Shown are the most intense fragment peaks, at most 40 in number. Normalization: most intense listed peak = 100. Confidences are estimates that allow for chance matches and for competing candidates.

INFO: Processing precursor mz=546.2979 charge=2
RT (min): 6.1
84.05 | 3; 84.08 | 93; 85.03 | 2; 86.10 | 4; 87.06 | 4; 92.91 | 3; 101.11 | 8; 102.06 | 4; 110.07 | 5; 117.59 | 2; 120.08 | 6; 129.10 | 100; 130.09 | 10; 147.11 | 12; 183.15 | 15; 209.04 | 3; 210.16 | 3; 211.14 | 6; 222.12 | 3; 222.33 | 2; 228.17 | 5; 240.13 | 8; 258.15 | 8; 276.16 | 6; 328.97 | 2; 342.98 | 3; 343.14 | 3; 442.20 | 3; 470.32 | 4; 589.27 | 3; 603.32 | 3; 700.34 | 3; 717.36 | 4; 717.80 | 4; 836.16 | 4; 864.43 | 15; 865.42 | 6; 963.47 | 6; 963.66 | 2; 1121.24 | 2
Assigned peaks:
* 147.11 = y1
* 276.16 = y2
* 864.43 = y7
* 963.47 = y8
* 228.17 = b2
* 603.32 = b5
* 717.36 = b6
* 129.10 = y1-H2O
* 130.09 = y1-NH3
* 258.15 = y2-H2O
* 210.16 = b2-H2O
* 211.14 = b2-NH3
* 700.34 = b6-NH3
* 101.11 = a1
* 343.14 = internal NNN
* 442.20 = internal NNNV
* 84.05 = imm E-H2O
* 84.08 = imm K-NH3
* 87.06 = imm N
* 102.06 = imm E
* 120.08 = imm F
Best hit: KVFNNNVEK
Confidence: secure, 99%
Other contenders: none
Molecular formula: C48H78N14O15
Monoisotopic mass: 1090.5771 Da
Share of listed intensity explained: 80%
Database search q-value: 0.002
Cleavage: one end was not made by the enzyme

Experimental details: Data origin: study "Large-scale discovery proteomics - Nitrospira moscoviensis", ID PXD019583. Sample: Nitrospira moscoviensis. The proteins were cleaved with trypsin. The peptides were measured on Q Exactive.